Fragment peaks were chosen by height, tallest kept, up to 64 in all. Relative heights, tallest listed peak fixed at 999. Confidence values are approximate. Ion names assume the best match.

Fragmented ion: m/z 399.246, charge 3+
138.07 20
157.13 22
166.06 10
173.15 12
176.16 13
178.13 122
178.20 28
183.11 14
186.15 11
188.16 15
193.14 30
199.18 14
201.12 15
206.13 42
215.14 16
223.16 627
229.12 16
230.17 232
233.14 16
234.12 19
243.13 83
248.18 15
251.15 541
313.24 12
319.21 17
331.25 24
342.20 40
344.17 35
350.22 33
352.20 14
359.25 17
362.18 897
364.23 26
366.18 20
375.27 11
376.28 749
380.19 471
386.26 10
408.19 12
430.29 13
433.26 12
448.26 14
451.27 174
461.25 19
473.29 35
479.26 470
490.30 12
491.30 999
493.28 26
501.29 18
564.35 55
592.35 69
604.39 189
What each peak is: y(1) 376.28, y(2) 491.30, y(3) 604.39, y(6)^2 473.29, b(2) 251.15, b(3) 380.19, b(4) 479.26, b(5) 592.35, y(1)-17 359.25, b(2)-18 233.14, b(3)-18 362.18, b(4)-18 461.25, a(2) 223.16, a(3) 352.20, a(4) 451.27, a(5) 564.35, EV-28 internal 201.12, IE-28 internal 215.14, EV internal 229.12, IE internal 243.13, IEV internal 342.20, tag ion 230.17
Best hit: HIEVLIDK[+229.1629] [99%]
Modifications: a TMT 6/10/11-plex tag on K8
Formula: C52[13C]4H95N12[15N]O15
Matched intensity: 89%
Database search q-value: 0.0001
Source protein: Sterol carrier protein 2 (Scp2, P32020)
Protein's organism: Mus musculus
Residues the ladder does not order: H1-I2

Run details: Sample origin: Mus musculus. Sample conditions: run type: fraction series; material: liver; genotype: Hlcs floxed; time: 24 h fasted; tmt mix: eGFP-injected control and iCre-injected Hlcs liver knockout; fraction: 17. Proteolytic enzyme: trypsin. The measurements used Orbitrap Fusion Lumos as the mass spectrometer and HCD for fragmentation.